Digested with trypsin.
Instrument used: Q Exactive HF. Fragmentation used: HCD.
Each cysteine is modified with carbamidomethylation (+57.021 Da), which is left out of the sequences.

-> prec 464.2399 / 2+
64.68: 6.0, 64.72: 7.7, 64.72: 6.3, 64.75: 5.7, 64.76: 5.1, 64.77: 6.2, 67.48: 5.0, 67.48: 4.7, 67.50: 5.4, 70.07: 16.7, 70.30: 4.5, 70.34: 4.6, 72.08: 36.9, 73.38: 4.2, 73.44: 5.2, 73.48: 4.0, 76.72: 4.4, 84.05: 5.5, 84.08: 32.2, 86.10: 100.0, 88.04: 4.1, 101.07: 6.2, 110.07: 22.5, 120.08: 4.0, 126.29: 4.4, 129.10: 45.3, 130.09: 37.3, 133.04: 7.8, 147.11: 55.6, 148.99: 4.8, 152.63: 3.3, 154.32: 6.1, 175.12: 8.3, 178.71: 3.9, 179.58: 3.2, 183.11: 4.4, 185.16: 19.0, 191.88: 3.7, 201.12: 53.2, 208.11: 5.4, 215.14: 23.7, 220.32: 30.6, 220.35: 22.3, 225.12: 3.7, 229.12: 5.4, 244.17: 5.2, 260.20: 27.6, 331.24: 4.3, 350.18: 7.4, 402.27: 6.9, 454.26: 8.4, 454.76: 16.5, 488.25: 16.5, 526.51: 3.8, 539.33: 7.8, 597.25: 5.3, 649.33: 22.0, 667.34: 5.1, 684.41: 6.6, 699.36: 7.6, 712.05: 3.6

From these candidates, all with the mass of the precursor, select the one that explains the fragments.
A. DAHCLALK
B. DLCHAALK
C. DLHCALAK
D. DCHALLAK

Answer: B, DLCHAALK. Ion types: b and y; matched: 4 for A, 9 for B, 7 for C and 3 for D.

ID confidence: 0.99
Fragment assignments: Imm-K-NH3 84.08; Imm-L/I 86.10; a1 88.04; Imm-H 110.07; y1-H2O 129.10; y1-NH3 130.09; Imm-C(cam) 133.04; y1 147.11; a2 201.12; b2 229.12; y2 260.20; y3 331.24; y6++ 350.18; y4 402.27; y5 539.33; b5 597.25; y6 699.36